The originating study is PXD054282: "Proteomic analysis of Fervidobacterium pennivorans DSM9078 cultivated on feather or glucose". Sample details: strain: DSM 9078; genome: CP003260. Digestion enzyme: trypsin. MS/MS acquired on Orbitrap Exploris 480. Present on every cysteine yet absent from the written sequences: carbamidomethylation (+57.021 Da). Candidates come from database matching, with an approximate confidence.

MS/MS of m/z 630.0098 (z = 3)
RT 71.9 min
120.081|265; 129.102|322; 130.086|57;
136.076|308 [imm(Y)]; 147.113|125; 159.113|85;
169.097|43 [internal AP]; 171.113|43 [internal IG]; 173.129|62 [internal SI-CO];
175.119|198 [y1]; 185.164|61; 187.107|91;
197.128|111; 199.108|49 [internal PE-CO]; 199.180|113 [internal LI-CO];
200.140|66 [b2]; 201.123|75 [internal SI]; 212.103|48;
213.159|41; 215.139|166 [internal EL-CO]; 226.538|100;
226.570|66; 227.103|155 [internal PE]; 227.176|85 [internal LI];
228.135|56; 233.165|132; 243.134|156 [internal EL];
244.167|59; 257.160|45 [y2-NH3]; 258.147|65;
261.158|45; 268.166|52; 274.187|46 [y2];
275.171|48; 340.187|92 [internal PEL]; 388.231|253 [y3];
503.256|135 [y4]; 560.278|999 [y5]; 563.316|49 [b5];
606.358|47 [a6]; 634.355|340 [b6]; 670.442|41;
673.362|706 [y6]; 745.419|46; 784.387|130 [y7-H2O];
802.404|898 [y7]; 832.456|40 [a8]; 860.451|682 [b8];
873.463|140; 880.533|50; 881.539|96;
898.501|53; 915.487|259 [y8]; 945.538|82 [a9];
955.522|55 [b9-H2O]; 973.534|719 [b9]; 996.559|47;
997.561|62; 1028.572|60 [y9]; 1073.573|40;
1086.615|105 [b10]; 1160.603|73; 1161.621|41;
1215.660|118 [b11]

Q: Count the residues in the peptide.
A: The peptide has 17 residues.

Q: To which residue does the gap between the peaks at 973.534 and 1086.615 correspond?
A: For a gap of 113.081, the match is leucine or isoleucine (L/I), with residue mass 113.084.

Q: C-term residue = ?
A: It is arginine (R).

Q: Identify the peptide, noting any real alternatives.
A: KASIYAPELIEIGDNVR (prob. 99%)

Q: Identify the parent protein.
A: Chloramphenicol acetyltransferase (Ferpe_1105, H9UCG6), residues 30 to 46.